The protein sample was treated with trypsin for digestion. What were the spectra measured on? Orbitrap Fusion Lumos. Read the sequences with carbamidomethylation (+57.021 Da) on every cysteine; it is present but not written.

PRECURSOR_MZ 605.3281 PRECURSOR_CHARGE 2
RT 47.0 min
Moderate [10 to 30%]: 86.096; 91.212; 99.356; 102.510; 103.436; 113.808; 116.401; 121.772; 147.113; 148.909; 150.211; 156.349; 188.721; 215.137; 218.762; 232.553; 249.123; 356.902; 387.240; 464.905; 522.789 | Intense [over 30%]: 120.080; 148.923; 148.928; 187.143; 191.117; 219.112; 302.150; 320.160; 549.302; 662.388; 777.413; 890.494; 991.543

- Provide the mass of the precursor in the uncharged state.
  A neutral mass of 1208.642 Da follows from (m/z − 1.00728) × 2.

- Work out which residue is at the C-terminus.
  Residue: lysine (K).

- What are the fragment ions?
  147.113 is y1 | 549.302 is y5 | 662.388 is y6 | 777.413 is y7 | 890.494 is y8 | 991.543 is y9 | 219.112 is b2 | 320.160 is b3 | 522.789 is y10-H2O++ | 302.150 is b3-H2O | 191.117 is a2 | 187.143 is internal TI-CO | 215.137 is internal TI | 86.096 is imm. L/I | 120.080 is imm. F

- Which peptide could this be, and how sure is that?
  FATIDLPAFSK
Confidence: 0.99
Could also be: nothing close

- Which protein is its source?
  tRNA N6-adenosine threonylcarbamoyltransferase (tsaD, A0A1P8JN49), residues 330 to 340.